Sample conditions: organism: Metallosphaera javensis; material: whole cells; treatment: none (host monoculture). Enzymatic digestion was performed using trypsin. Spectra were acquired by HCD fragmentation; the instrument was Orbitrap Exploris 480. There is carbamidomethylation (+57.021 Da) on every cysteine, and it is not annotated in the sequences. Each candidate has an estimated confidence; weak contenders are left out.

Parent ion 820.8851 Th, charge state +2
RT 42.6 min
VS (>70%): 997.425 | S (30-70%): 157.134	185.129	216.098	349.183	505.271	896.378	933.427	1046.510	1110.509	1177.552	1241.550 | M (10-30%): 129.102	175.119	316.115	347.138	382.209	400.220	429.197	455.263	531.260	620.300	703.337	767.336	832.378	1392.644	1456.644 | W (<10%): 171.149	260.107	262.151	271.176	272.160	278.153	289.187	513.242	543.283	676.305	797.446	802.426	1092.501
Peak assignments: y9 at 997.425, y10 at 1110.509, y9-CH4SO at 933.427, int. SQ at 216.098, a2 at 157.134, y10-CH4SO at 1046.510, b2 at 185.129, y11 at 1241.550, y5 at 505.271, y11-CH4SO at 1177.552, y8 at 896.378, y3 at 349.183, y7 at 767.336, y8-CH4SO at 832.378, int. SQM at 347.138, b5 at 531.260, y6 at 620.300, b4-H2O at 382.209, y7-CH4SO at 703.337, y1 at 175.119, y13-CH4SO at 1392.644, b4 at 400.220, y13 at 1456.644, b3 at 272.160, y12-H2O(2+) at 676.305, y2 at 262.151, y10-H2O at 1092.501, int. QM at 260.107
Peptide call: ALSQMLTEM(+15.99)DGVSSR
Confidence: 0.99
Modified residues: oxidation on M9
Elemental formula: C65H113N19O26S2
Theoretical neutral mass: 1639.7546 Da
Precursor error: +0.7 ppm
Intensity explained: 89%
Order taken from the database: A1-L2, G11-V12